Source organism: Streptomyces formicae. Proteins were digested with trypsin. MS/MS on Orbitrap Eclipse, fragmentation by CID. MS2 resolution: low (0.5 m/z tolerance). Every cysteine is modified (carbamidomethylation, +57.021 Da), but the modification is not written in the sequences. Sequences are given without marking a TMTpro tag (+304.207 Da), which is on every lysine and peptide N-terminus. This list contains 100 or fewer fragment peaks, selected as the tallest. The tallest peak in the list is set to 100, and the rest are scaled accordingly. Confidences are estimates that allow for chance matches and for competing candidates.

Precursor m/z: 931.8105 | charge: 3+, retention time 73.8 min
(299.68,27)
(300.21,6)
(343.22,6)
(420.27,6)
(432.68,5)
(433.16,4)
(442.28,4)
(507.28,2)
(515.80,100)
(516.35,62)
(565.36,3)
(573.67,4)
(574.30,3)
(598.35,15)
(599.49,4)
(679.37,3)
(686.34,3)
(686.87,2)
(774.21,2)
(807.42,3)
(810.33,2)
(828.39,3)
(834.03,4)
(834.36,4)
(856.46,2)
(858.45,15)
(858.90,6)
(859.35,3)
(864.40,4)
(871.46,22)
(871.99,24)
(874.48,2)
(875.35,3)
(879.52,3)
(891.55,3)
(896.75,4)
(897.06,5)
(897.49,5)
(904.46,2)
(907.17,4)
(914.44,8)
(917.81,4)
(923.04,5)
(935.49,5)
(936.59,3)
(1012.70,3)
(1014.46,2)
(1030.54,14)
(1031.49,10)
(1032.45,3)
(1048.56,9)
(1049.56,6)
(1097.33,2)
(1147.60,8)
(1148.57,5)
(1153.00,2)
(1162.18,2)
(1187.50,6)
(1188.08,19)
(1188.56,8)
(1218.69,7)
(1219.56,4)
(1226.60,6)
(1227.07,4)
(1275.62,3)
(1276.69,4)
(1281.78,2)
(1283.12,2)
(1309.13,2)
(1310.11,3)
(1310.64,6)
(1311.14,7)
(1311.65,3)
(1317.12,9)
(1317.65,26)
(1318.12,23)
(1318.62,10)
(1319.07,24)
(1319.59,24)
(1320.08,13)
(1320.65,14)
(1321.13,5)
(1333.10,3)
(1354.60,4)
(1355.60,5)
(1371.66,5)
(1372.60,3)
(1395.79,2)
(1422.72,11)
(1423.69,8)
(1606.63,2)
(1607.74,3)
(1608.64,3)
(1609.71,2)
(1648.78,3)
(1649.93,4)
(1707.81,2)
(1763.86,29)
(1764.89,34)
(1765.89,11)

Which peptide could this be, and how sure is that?
DATSGAGAIVAGFPEDGPYDVRPAR (prob. 0.99)

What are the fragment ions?
343.22 (y3) | 598.35 (y5) | 299.68 (y5++) | 1030.54 (y9) | 515.80 (y9++) | 1371.66 (y12) | 686.34 (y12++) | 1188.08 (y24++) | 420.27 (b1) | 679.37 (b4) | 807.42 (b6) | 864.40 (b7) | 935.49 (b8) | 1048.56 (b9) | 1147.60 (b10) | 1218.69 (b11) | 1275.62 (b12) | 1422.72 (b13) | 1648.78 (b15) | 1763.86 (b16) | 1310.11 (b24++) | 858.45 (y7-H2O) | 1354.60 (y12-NH3) | 599.49 (y5 iso1) | 936.59 (b8 iso1) | 1031.49 (y9 iso1) | 1049.56 (b9 iso1) | 1148.57 (b10 iso1) | 1219.56 (b11 iso1) | 1372.60 (y12 iso1) | 1423.69 (b13 iso1) | 1649.93 (b15 iso1) | 1764.89 (b16 iso1)

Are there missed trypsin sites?
The peptide contains none.

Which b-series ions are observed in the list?
b1, b4, b6, b7, b8, b9, b10, b11, b12, b13, b15, b16 and b24.